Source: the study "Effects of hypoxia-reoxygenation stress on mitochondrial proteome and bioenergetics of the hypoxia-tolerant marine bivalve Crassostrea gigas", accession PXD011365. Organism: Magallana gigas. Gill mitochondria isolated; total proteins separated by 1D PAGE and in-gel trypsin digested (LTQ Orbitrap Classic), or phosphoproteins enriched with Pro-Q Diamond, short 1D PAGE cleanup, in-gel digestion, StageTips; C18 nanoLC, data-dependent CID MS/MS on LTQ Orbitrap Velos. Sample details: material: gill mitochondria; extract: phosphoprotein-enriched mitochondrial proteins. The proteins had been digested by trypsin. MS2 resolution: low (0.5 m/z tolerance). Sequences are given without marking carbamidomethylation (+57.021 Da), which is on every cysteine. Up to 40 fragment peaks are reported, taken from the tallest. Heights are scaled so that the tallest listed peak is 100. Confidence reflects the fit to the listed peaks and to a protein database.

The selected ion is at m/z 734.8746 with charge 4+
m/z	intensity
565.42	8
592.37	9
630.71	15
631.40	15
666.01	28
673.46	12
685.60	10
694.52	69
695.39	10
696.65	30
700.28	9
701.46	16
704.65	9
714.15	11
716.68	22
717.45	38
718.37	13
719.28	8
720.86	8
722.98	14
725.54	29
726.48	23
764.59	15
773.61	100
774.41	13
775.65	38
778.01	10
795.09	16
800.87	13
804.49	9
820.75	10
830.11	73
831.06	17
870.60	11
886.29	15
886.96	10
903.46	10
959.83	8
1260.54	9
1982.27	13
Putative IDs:
  DLVM[Oxidation]LLFETSLLASGFSLEEPGTHASR (0.90)
Mods: oxidation on M4
Molecular formula: C130H206N32O43S
Calculated monoisotopic mass: 2935.4637 Da
Precursor error: +1.9 ppm
Intensity explained: 63%
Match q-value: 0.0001
Precursor neutral mass: 2935.469 Da
Order taken from the database: D1-L2, M4-L6, F7-S10, A13-S14, S17-E20, P21-R27
Interpreted peaks:
565.42	8	n/a
592.37	9	y11++
630.71	15	n/a
631.40	15	n/a
666.01	28	y12++
673.46	12	a6+
685.60	10	y13-H2O++
694.52	69	y13++
695.39	10	n/a
696.65	30	b12++
700.28	9	n/a
701.46	16	b6+
704.65	9	n/a
714.15	11	n/a
716.68	22	n/a
717.45	38	n/a
718.37	13	n/a
719.28	8	n/a
720.86	8	n/a
722.98	14	b13-H2O++
725.54	29	y7+
726.48	23	n/a
764.59	15	y15-H2O++
773.61	100	y15++
774.41	13	n/a
775.65	38	b14++
778.01	10	n/a
795.09	16	b15-H2O++
800.87	13	n/a
804.49	9	n/a
820.75	10	n/a
830.11	73	y16++
831.06	17	n/a
870.60	11	y24+++
886.29	15	y17++
886.96	10	n/a
903.46	10	y25+++
959.83	8	n/a
1260.54	9	b11-H2O+
1982.27	13	n/a